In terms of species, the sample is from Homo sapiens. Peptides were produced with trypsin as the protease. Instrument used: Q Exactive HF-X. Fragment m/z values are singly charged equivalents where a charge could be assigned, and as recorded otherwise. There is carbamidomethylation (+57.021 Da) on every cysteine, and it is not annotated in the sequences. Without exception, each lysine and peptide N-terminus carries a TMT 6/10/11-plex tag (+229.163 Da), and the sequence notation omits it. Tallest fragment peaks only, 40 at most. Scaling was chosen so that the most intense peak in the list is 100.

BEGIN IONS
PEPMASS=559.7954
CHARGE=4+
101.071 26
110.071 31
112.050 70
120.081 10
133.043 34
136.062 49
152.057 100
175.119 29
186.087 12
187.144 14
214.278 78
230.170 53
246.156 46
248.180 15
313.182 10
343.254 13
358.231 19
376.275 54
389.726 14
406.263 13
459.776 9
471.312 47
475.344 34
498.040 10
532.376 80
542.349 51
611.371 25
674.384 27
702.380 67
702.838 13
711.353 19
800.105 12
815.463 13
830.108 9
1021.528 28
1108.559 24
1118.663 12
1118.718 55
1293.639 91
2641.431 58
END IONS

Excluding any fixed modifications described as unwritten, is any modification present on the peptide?
No, none to report.

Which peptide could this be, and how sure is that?
LQACLQGQSGADMDKR
Reliability: firm
Could also be: -

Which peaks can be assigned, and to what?
175.119 = y1 +R; 532.376 = y2 +K; 389.726 = y4^2 +MD; 1021.528 = y7 +GAD; 1108.559 = y8 +S; 1293.639 = y10 +GQ; 711.353 = y11^2 +Q; 343.254 = b1 +L; 471.312 = b2 +Q; 542.349 = b3 +A; 702.380 = b4 +C; 815.463 = b5 +L; 702.838 = y11-NH3^2; 674.384 = a4; 101.071 = imm. Q; 133.043 = imm. C(cam); 230.170 = cleaved tag

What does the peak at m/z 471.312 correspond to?
The ion b2 gives the peak at m/z 471.312; it corresponds to the first 2 residues (LQ), charge 1+.